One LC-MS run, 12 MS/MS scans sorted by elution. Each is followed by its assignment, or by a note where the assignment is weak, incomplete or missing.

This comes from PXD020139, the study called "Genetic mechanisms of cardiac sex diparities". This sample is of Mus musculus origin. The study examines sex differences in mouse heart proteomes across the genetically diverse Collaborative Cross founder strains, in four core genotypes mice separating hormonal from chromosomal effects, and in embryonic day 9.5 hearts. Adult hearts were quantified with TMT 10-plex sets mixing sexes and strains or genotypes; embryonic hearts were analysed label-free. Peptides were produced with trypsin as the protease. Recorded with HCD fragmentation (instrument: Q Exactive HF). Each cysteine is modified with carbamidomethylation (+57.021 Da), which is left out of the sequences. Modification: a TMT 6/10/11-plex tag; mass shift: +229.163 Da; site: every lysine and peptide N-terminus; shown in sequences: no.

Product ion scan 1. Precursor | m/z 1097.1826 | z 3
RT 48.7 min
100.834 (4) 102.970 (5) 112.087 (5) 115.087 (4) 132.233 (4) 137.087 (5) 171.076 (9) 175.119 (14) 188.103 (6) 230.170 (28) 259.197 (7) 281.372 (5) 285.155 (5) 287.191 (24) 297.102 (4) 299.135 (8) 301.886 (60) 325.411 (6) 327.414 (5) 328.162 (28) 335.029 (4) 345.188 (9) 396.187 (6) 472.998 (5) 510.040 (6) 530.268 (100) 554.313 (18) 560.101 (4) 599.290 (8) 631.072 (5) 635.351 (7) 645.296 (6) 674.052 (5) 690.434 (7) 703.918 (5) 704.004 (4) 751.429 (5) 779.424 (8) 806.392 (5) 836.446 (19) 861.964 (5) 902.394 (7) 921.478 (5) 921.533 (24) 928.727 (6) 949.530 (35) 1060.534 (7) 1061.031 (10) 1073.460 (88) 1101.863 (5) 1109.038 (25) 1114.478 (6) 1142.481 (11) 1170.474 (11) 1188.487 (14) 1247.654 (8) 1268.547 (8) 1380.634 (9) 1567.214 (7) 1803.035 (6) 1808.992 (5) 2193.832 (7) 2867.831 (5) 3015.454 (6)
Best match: GPP(+15.99)GPQGLP(+15.99)GQP(+15.99)GTAGEP(+15.99)GRDGNP(+15.99)GSDGQP(+15.99)GR (speculative)
Annotation:
imm. R-NH3: 112.087
int(P(+15.99)G): 171.076
y1: 175.119
intact tag: 230.170
a1: 259.197
b1: 287.191
int(P(+15.99)GQ): 299.135
y3-NH3: 328.162
y3: 345.188
int(P(+15.99)GPQ): 396.187
y5: 530.268
b4: 554.313
y6: 645.296
a6: 751.429
b6: 779.424
b7: 836.446
y9: 902.394
a8: 921.533
b8: 949.530
y11: 1073.460
b21^2: 1109.038
y23^2: 1114.478
y12-H2O: 1170.474
y12: 1188.487
b11: 1247.654
b27^2: 1380.634

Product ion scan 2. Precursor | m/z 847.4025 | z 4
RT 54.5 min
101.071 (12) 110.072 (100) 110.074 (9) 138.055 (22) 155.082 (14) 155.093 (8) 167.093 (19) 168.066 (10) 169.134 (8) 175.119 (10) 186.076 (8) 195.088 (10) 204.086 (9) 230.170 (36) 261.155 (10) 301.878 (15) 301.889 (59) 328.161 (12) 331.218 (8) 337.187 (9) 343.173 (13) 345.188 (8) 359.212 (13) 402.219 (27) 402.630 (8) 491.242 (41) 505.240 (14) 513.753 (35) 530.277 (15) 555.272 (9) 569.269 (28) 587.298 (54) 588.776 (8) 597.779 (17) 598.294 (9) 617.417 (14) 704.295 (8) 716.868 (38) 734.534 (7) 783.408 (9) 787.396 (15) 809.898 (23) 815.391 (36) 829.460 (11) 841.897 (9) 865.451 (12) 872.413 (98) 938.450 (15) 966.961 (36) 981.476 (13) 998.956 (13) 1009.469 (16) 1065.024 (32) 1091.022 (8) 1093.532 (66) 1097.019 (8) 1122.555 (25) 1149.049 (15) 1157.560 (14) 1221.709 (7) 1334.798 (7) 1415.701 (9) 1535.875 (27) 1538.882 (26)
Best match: GDQGPMGHQGPVGQEGEP(+15.99)GRPGSP(+15.99)GLP(+15.99)GMP(+15.99)GR (speculative); GDQGPMGHQGPVGQEGEP(+15.99)GRP(+15.99)GSP(+15.99)GLPGMP(+15.99)GR (speculative)
These differ only in where the modification sits.
Annotation under the best match:
imm. Q: 101.071
imm. H: 110.072
y1: 175.119
intact tag: 230.170
y3-NH3: 328.161
y3: 345.188
b2: 402.219
b8^2: 505.240
b3: 530.277
b9^2: 569.269
b4: 587.298
b10-H2O^2: 588.776
b10^2: 597.779
a6: 787.396
b6: 815.391
y17^2: 841.897
b7: 872.413
a8: 981.476
y20^2: 998.956
b8: 1009.469
y22^2: 1097.019

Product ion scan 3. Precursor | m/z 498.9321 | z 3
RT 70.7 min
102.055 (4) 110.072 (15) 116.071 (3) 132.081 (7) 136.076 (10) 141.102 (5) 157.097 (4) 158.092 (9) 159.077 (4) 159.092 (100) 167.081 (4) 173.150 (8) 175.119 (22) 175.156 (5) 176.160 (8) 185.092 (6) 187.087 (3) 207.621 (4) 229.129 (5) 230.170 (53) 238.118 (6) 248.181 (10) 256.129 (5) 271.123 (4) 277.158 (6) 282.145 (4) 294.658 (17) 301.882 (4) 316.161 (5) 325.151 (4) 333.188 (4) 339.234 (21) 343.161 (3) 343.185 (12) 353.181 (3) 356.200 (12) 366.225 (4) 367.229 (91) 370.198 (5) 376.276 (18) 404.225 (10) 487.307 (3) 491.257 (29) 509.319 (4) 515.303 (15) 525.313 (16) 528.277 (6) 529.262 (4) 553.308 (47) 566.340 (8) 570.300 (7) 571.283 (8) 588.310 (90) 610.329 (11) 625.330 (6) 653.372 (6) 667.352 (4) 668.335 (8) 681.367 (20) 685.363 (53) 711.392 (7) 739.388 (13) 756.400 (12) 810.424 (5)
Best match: HWWAPPSASAR (firm)
Modifications: only the fixed ones; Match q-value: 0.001; From protein: LEM domain-containing protein 2 (Lemd2, Q6DVA0); Taxon: Mus musculus
Annotation:
imm. H: 110.072
int(PS-CO): 157.097
y1-NH3: 158.092
int(SA): 159.077
imm. W: 159.092
int(PS-H2O): 167.081
y1: 175.119
int(PS): 185.092
y2-NH3: 229.129
intact tag: 230.170
int(PSA-H2O): 238.118
int(PSA): 256.129
b2^2: 277.158
int(PPS): 282.145
y6^2: 294.658
y3-NH3: 316.161
y3: 333.188
a1: 339.234
int(PSAS): 343.161
y7^2: 343.185
int(APPS): 353.181
b1: 367.229
b3^2: 370.198
y4: 404.225
y5: 491.257
a2: 525.313
b2: 553.308
y6-H2O: 570.300
y6-NH3: 571.283
y6: 588.310
y7-H2O: 667.352
y7-NH3: 668.335
y7: 685.363
a3: 711.392
b3: 739.388
y8: 756.400
b4: 810.424

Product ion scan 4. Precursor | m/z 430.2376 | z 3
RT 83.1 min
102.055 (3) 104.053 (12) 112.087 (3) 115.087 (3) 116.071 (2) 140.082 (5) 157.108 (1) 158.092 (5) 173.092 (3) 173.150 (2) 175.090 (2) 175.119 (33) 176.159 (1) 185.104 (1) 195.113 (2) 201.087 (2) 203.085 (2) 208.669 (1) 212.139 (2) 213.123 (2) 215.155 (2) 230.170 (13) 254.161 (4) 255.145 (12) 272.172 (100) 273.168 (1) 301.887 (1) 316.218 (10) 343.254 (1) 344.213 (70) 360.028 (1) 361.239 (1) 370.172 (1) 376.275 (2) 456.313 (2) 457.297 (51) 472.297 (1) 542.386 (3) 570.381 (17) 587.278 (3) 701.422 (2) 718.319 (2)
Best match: NILMAEDPR isolated at M+1 (firm)
Modifications: only the fixed ones; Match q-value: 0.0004; From protein: Titin (Ttn, A2ASS6); Taxon: Mus musculus
Annotation:
imm. E: 102.055
imm. M: 104.053
imm. R-NH3: 112.087
y1-H2O: 157.108
y1-NH3: 158.092
int(AE-CO): 173.092
int(MA-CO): 175.090
y1: 175.119
int(AE): 201.087
int(MA): 203.085
intact tag: 230.170
y2-H2O: 254.161
y2-NH3: 255.145
y2: 272.172
a1: 316.218
b1: 344.213
y3-NH3: 370.172
b2: 457.297
a3: 542.386
b3: 570.381
y5: 587.278
b4: 701.422
y6: 718.319

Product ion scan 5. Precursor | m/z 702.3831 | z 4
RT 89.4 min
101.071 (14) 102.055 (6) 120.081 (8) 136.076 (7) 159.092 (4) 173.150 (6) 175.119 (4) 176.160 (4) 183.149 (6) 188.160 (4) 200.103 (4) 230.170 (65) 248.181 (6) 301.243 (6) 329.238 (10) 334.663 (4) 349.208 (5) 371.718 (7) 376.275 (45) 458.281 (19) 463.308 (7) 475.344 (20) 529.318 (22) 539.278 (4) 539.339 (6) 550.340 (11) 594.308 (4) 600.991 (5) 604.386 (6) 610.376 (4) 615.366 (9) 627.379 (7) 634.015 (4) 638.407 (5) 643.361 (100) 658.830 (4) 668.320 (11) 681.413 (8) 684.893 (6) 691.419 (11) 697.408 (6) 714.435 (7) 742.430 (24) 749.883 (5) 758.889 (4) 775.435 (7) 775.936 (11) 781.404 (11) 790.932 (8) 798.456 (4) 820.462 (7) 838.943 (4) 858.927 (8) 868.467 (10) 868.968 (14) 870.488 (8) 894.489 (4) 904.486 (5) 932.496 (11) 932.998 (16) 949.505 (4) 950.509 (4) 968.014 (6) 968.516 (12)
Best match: VEANVQAGAGEGKWEESEVK isolated at M+2 (firm)
Modifications: only the fixed ones; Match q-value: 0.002; From protein: AHNAK nucleoprotein (Ahnak, E9Q616); Taxon: Mus musculus
Annotation:
imm. Q: 101.071
imm. E: 102.055
imm. W: 159.092
int(QA): 200.103
intact tag: 230.170
a1: 301.243
b1: 329.238
y1: 376.275
b2: 458.281
y2: 475.344
b3: 529.318
y3: 604.386
a4: 615.366
b4: 643.361
y4: 691.419
a5: 714.435
b5: 742.430
y9^2: 775.435
y9^2 13C: 775.936
y5: 820.462
y11^2: 868.467
y11^2 13C: 868.968
b6: 870.488
y13^2: 932.496
y13^2 13C: 932.998
y6: 949.505
y6 13C: 950.509
y14^2: 968.014
y14^2 13C: 968.516

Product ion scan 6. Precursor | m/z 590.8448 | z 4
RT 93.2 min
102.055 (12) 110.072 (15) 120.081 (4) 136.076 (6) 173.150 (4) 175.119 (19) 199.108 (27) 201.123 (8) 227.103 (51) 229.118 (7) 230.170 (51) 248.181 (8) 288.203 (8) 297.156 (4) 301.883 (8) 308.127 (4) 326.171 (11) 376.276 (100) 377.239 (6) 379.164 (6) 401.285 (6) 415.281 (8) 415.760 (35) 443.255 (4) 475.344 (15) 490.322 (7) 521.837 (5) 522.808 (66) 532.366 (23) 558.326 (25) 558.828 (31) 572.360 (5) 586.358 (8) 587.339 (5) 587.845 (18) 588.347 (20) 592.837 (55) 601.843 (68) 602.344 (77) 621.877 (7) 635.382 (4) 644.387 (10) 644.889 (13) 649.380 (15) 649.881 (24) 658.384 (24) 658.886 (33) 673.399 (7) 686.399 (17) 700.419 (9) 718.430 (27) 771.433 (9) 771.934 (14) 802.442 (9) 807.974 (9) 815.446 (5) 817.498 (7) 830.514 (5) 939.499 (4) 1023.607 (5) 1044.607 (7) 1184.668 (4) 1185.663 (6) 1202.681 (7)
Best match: GKADVDASLPEVEGGVK isolated at M+2 (firm)
Modifications: only the fixed ones; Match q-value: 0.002; From protein: AHNAK nucleoprotein (Ahnak, E9Q616); Taxon: Mus musculus
Annotation:
imm. E: 102.055
int(PE-CO): 199.108
int(SL): 201.123
int(PE): 227.103
int(EV): 229.118
intact tag: 230.170
int(PEV): 326.171
y1: 376.276
b4^2: 415.760
y2: 475.344
b6^2: 522.808
y3: 532.366
b7^2: 558.326
b7^2 13C: 558.828
y4-NH3: 572.360
b8-H2O^2: 592.837
b8^2: 601.843
b8^2 13C: 602.344
b9-H2O^2: 649.380
b9-H2O^2 13C: 649.881
b9^2: 658.384
b9^2 13C: 658.886
y5-H2O: 700.419
y5: 718.430
b11^2: 771.433
b11^2 13C: 771.934
y6: 817.498
b4: 830.514
b6: 1044.607
b8-H2O: 1184.668
b8-H2O 13C: 1185.663
b8: 1202.681

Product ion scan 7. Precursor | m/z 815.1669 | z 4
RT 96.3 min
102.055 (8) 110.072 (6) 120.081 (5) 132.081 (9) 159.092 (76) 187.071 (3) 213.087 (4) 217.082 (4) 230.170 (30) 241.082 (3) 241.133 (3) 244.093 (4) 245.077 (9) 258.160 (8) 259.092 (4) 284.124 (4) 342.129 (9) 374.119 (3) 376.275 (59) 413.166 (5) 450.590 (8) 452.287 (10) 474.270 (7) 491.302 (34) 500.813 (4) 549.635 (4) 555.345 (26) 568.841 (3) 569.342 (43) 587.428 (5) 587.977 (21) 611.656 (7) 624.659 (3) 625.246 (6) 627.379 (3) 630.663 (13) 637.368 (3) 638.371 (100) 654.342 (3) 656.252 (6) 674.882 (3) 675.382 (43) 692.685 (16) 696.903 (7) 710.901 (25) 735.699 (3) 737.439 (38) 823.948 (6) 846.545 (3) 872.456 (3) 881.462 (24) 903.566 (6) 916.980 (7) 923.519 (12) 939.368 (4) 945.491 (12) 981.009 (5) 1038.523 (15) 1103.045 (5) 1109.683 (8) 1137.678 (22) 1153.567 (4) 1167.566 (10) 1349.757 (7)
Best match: KASTGPHPDAPEDAGADEEWVFDK isolated at M+1 (firm)
Modifications: only the fixed ones; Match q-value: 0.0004; From protein: Myosin-binding protein C, cardiac-type (Mybpc3, Q3UIK0); Taxon: Mus musculus
Annotation:
imm. E: 102.055
imm. H: 110.072
imm. F: 120.081
imm. W: 159.092
int(DA): 187.071
int(PD): 213.087
int(ED-CO): 217.082
intact tag: 230.170
int(EE-H2O): 241.082
int(DAG): 244.093
int(ED): 245.077
int(EE): 259.092
int(PDA): 284.124
int(PED): 342.129
int(DEE): 374.119
y1: 376.275
int(DAPE): 413.166
b9^3: 450.590
b5^2: 452.287
b10^3: 474.270
y2: 491.302
b6^2: 500.813
b12^3: 549.635
b7^2: 569.342
b1: 587.428
b13^3: 587.977
b14^3: 611.656
int(PDAPED): 625.246
b15^3: 630.663
y3: 638.371
b16^3: 654.342
b9^2: 675.382
b17^3: 692.685
b10^2: 710.901
b18^3: 735.699
y4: 737.439
b12^2: 823.948
b4: 846.545
b13-H2O^2: 872.456
b13^2: 881.462
b5: 903.566
b14^2: 916.980
y5: 923.519
b15^2: 945.491
b16^2: 981.009
b17^2: 1038.523
b18^2: 1103.045
a7: 1109.683
b7: 1137.678
b19^2: 1167.566
b9: 1349.757

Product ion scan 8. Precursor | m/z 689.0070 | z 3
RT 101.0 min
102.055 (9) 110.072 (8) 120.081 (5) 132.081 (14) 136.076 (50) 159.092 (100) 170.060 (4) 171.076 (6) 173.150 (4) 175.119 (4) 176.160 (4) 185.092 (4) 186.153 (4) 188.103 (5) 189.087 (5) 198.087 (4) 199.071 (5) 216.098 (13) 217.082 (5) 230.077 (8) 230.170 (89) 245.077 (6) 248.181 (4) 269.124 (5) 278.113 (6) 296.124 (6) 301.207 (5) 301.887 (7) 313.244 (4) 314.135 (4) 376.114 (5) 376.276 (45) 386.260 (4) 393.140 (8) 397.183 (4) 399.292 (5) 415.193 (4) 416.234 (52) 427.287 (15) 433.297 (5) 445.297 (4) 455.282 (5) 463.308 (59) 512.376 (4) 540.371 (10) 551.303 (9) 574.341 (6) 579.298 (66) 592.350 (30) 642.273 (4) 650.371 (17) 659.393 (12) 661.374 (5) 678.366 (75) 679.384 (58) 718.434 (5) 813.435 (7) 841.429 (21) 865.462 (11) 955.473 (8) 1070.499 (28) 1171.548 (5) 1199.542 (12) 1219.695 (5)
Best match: ADYVYNDEWSESK isolated at M+1 (firm)
Modifications: only the fixed ones; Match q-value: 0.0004; From protein: Isoform 3 of Titin (Ttn, A2ASS6-3); Taxon: Mus musculus
Annotation:
imm. E: 102.055
imm. Y: 136.076
imm. W: 159.092
int(SE-CO): 189.087
int(SE-H2O): 199.071
int(SE): 217.082
int(ND): 230.077
intact tag: 230.170
int(DE): 245.077
int(YN): 278.113
b1: 301.207
y1: 376.276
int(YND): 393.140
b2: 416.234
y2-H2O: 445.297
y2: 463.308
a3: 551.303
y3-H2O: 574.341
b3: 579.298
y3: 592.350
a4: 650.371
y4-H2O: 661.374
b4: 678.366
y4: 679.384
a5: 813.435
b5: 841.429
y5: 865.462
b6: 955.473
b7: 1070.499
a8: 1171.548
b8: 1199.542

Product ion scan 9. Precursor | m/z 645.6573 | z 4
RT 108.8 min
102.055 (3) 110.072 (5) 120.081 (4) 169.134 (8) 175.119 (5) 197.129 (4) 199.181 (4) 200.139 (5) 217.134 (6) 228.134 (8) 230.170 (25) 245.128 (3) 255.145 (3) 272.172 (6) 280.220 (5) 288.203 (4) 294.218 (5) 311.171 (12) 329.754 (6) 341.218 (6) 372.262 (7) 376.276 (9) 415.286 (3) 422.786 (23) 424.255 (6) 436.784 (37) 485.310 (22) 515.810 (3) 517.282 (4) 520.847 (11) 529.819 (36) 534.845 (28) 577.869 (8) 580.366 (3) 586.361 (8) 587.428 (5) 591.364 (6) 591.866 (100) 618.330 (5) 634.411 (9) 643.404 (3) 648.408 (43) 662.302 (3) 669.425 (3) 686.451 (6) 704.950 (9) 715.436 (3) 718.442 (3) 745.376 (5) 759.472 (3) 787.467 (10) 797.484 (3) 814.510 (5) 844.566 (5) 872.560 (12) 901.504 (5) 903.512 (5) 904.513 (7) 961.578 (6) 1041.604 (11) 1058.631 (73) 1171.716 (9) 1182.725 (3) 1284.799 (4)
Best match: KVGEPVNLLIPFQGKPR (firm)
Modifications: only the fixed ones; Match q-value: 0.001; From protein: Myosin-binding protein C, cardiac-type (Mybpc3, O70468); Taxon: Mus musculus
Annotation:
imm. E: 102.055
imm. F: 120.081
int(PV-CO): 169.134
y1: 175.119
int(PV): 197.129
int(NL-CO): 200.139
int(PF-CO): 217.134
int(NL): 228.134
intact tag: 230.170
int(PF): 245.128
y2-NH3: 255.145
y2: 272.172
b1^2: 294.218
int(PVN): 311.171
int(NLL): 341.218
b3^2: 372.262
int(GK): 415.286
int(PVNL): 424.255
b4^2: 436.784
b5^2: 485.310
y7^2: 529.819
b6^2: 534.845
y8^2: 586.361
b1: 587.428
b7^2: 591.866
b8^2: 648.408
y4-NH3: 669.425
y4: 686.451
b9^2: 704.950
int(PFQGK): 787.467
y5-NH3: 797.484
y5: 814.510
a4: 844.566
b4: 872.560
y6: 961.578
y7-NH3: 1041.604
y7: 1058.631
y8: 1171.716
b7: 1182.725
y9: 1284.799

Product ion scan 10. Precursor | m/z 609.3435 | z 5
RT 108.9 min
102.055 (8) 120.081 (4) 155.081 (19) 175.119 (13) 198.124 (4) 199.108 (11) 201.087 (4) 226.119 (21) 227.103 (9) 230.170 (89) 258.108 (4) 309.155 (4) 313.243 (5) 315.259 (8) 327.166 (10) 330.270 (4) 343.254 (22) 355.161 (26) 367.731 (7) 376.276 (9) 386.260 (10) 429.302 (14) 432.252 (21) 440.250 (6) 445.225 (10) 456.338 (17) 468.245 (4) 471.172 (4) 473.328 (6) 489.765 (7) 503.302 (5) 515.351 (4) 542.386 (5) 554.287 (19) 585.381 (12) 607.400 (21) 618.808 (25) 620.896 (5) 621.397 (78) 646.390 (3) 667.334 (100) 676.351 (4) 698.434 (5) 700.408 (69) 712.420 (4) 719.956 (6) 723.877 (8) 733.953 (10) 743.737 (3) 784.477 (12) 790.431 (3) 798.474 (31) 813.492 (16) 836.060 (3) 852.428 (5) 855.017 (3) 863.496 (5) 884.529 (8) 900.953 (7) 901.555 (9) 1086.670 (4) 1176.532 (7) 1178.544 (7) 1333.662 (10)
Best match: LIEDLAKPGAELPEEDEAMKR isolated at M+1 (firm)
Modifications: only the fixed ones; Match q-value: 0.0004; From protein: Ryanodine receptor 2 (Ryr2, E9Q401); Taxon: Mus musculus
Annotation:
imm. E: 102.055
int(PG): 155.081
y1: 175.119
int(PE-CO): 199.108
int(AE): 201.087
int(PGA): 226.119
int(PE): 227.103
intact tag: 230.170
int(GAE): 258.108
a1: 315.259
b1: 343.254
int(PGAE): 355.161
y4^2: 367.731
int(AK): 429.302
y5^2: 432.252
y9^3: 445.225
b2: 456.338
int(PGAEL): 468.245
int(PEED): 471.172
y6^2: 489.765
y2-NH3: 515.351
int(LAK): 542.386
y7^2: 554.287
b3: 585.381
y8^2: 618.808
b7^2: 621.397
y3-NH3: 646.390
y9^2: 667.334
b9^2: 698.434
b4: 700.408
y10^2: 723.877
b10^2: 733.953
y16^3: 743.737
b11^2: 798.474
b5: 813.492
y13^2: 852.428
b12^2: 855.017
y5: 863.496
b6: 884.529
y14^2: 900.953
y9: 1333.662

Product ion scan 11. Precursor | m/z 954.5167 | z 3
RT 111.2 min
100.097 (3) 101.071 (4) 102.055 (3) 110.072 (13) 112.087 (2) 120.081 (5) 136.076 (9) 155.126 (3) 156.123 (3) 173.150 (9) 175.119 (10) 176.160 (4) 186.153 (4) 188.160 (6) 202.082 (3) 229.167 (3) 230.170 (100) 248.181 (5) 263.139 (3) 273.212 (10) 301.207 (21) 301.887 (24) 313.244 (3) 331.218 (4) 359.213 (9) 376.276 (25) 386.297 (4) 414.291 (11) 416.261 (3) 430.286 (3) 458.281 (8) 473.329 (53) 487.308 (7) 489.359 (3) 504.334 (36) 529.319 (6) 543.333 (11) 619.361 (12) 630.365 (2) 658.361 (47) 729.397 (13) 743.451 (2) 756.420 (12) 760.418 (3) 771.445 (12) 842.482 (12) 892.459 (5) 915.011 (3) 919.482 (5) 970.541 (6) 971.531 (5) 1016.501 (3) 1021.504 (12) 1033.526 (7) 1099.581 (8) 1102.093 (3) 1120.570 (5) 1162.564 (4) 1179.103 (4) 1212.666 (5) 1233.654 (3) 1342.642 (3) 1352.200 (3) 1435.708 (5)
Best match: ALEDLAQELEKENYHDQK isolated at M+1 (firm)
Modifications: only the fixed ones; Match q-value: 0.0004; From protein: Spectrin beta chain, erythrocytic (Sptb, P15508); Taxon: Mus musculus
Annotation:
imm. Q: 101.071
imm. E: 102.055
imm. H: 110.072
imm. Y: 136.076
intact tag: 230.170
a1: 273.212
b1: 301.207
y1: 376.276
a2: 386.297
b2: 414.291
y2-NH3: 487.308
y2: 504.334
b3: 543.333
y3: 619.361
a4: 630.365
b4: 658.361
a5: 743.451
y4: 756.420
y8^2: 760.418
b5: 771.445
b6: 842.482
y5: 919.482
b7: 970.541
b13^2: 971.531
y6-NH3: 1016.501
y6: 1033.526
b8: 1099.581
y14^2: 1102.093
y7: 1162.564
b16^2: 1179.103
b9: 1212.666

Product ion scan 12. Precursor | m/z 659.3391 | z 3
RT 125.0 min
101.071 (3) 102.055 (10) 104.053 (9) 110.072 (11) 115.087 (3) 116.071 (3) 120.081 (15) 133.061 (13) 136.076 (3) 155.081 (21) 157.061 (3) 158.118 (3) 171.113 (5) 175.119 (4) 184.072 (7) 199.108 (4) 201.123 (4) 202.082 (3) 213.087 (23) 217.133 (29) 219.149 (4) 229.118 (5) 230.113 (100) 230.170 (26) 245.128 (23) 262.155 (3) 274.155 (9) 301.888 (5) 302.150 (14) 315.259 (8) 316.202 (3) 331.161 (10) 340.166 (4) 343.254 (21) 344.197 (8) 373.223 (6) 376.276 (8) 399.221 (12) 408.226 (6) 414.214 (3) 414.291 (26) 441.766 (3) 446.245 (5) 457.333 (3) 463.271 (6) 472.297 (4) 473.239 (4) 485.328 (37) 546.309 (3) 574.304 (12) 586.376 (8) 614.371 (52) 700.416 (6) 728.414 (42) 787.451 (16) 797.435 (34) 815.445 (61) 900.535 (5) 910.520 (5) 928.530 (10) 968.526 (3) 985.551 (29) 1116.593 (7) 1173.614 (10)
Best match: IAAENSIGMGPFVETPN (firm)
Modifications: only the fixed ones; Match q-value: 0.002; From protein: Titin (Ttn, A2ASS6); Taxon: Mus musculus; Peptide ends: one end was not made by the enzyme
Annotation:
imm. E: 102.055
imm. M: 104.053
imm. F: 120.081
y1: 133.061
int(GP): 155.081
int(IG): 171.113
int(NS-H2O): 184.072
int(TP): 199.108
int(SI): 201.123
int(NS): 202.082
y2-NH3: 213.087
int(PF-CO): 217.133
int(VE): 229.118
y2: 230.113
intact tag: 230.170
int(PF): 245.128
int(GPF): 302.150
a1: 315.259
y3: 331.161
b1: 343.254
int(PFV): 344.197
b2: 414.291
a3: 457.333
int(PFVE): 473.239
b3: 485.328
a4: 586.376
b4: 614.371
a5: 700.416
b5: 728.414
a6: 787.451
b6-H2O: 797.435
b6: 815.445
a7: 900.535
b7-H2O: 910.520
b7: 928.530
b8-NH3: 968.526
b8: 985.551
b9: 1116.593
b10: 1173.614